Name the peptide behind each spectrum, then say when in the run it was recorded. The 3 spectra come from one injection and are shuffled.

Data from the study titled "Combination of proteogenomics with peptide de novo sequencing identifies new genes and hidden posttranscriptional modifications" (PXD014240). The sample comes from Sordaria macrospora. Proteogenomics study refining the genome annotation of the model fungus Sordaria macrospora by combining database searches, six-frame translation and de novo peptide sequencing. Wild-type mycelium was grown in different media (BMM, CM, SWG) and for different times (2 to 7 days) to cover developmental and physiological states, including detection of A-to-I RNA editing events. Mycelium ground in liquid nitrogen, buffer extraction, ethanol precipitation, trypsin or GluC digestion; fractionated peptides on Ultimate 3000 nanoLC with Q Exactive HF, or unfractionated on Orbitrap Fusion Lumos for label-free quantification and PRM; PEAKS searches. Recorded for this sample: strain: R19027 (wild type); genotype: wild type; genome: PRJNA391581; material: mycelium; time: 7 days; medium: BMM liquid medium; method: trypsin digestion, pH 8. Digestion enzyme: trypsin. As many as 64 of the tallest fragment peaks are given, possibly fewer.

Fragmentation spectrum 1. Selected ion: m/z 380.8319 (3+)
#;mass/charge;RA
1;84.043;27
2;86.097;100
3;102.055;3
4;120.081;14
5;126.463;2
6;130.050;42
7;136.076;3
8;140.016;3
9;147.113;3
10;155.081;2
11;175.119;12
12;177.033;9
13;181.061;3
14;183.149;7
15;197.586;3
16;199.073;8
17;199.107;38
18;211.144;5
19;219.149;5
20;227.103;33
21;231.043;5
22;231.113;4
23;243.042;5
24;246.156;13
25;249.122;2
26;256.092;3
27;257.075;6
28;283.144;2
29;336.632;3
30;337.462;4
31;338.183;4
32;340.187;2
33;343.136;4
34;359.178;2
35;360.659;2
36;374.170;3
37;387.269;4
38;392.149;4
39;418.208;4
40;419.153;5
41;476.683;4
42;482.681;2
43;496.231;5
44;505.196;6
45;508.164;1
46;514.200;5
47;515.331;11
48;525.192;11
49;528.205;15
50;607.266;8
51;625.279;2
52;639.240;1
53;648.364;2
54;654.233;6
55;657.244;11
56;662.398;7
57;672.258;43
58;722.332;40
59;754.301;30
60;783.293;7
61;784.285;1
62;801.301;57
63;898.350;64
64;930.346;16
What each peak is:
m/z 175.119: y(1) +R
m/z 246.156: y(2) +A
m/z 654.233: y(3) +C(gsh)
m/z 801.301: y(4) +F
m/z 930.346: y(5) +E
m/z 514.200: y(6)++ +P
m/z 343.136: y(6)+++
m/z 211.144: b(2) +LP
m/z 340.187: b(3) +E
m/z 783.293: y(4)-H2O
m/z 505.196: y(6)-H2O++
m/z 183.149: a(2)
m/z 374.170: int PEF
m/z 86.097: L/I immonium
m/z 102.055: E immonium
m/z 120.081: F immonium
Ranking: {"LPEFC(gsh)AR": "very likely"}
RT: 31.9 min

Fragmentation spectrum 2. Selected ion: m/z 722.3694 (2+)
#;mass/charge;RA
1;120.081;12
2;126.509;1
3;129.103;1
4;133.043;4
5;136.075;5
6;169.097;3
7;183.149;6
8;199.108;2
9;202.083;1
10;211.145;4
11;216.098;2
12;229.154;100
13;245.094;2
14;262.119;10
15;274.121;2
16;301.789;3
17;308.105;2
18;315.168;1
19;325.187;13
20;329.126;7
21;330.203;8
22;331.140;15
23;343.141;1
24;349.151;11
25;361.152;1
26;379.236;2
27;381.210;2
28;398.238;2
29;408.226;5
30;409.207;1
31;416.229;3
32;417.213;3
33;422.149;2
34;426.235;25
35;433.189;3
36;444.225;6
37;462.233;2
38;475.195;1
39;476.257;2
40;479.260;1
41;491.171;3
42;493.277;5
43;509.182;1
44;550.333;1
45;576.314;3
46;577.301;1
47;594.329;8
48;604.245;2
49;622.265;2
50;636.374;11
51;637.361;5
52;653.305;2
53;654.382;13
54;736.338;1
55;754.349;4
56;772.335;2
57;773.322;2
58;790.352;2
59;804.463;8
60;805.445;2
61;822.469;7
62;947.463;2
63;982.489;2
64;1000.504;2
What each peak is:
m/z 229.154: y(2) +PL
m/z 330.203: y(3) +T
m/z 654.382: y(6) +PLN
m/z 822.469: y(8) +PA
m/z 982.489: y(9) +C(cam)
m/z 262.119: b(2) +FN
m/z 349.151: b(3) +S
m/z 462.233: b(4) +L
m/z 622.265: b(5) +C(cam)
m/z 790.352: b(7) +PA
m/z 1000.504: b(9) +PL
m/z 211.145: y(2)-H2O
m/z 426.235: y(4)-H2O
m/z 636.374: y(6)-H2O
m/z 637.361: y(6)-NH3
m/z 804.463: y(8)-H2O
m/z 805.445: y(8)-NH3
m/z 245.094: b(2)-NH3
m/z 331.140: b(3)-H2O
m/z 444.225: b(4)-H2O
m/z 604.245: b(5)-H2O
m/z 772.335: b(7)-H2O
m/z 773.322: b(7)-NH3
m/z 169.097: int PA
m/z 199.108: int TP
m/z 202.083: int NS
m/z 216.098: int NT
m/z 274.121: int LC(cam)
m/z 315.168: int NSL
m/z 325.187: int PLN
m/z 329.126: int C(cam)PA
m/z 343.141: int SLC(cam)-H2O
m/z 361.152: int SLC(cam)
m/z 379.236: int PAPL
m/z 475.195: int NSLC(cam)
m/z 493.277: int PAPLN
m/z 120.081: F immonium
m/z 133.043: C(cam) immonium
Ranking: {"FNSLC(cam)PAPLNTPL": "near certain"}
RT: 79.2 min

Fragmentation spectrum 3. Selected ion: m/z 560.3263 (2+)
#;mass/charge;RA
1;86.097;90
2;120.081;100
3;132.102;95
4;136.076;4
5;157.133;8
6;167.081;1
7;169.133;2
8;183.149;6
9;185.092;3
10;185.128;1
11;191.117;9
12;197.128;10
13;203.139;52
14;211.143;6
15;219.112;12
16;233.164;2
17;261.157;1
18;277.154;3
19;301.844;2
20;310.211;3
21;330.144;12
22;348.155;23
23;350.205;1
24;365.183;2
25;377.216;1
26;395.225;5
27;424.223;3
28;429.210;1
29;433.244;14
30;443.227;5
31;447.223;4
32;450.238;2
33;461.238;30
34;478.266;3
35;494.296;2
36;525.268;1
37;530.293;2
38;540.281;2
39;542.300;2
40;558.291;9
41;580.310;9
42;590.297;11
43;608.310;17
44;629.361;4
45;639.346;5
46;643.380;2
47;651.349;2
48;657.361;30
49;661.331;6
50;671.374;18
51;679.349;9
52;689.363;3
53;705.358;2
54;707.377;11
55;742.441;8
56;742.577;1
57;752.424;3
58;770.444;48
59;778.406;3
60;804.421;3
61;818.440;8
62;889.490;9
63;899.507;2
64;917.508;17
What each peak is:
m/z 132.102: y(1) +L
m/z 203.139: y(2) +A
m/z 350.205: y(3) +F
m/z 197.128: b(2) +VP
m/z 310.211: b(3) +I
m/z 494.296: b(5) +PS
m/z 657.361: b(6) +Y
m/z 770.444: b(7) +L
m/z 917.508: b(8) +F
m/z 185.128: y(2)-H2O
m/z 639.346: b(6)-H2O
m/z 752.424: b(7)-H2O
m/z 899.507: b(8)-H2O
m/z 169.133: a(2)
m/z 629.361: a(6)
m/z 167.081: int PS-H2O
m/z 183.149: int PI-CO
m/z 185.092: int PS
m/z 191.117: int FA-CO
m/z 211.143: int PI
m/z 219.112: int FA
m/z 233.164: int LF-CO
m/z 261.157: int LF
m/z 277.154: int YL
m/z 330.144: int PSY-H2O
m/z 348.155: int PSY
m/z 395.225: int PIPS
m/z 424.223: int YLF
m/z 461.238: int IPSY
m/z 558.291: int PIPSY
m/z 608.310: int PSYLF
m/z 671.374: int PIPSYL
m/z 86.097: L/I immonium
m/z 120.081: F immonium
m/z 136.076: Y immonium
Ranking: {"VPIPSYLFAL": "near certain"}
RT: 109.6 min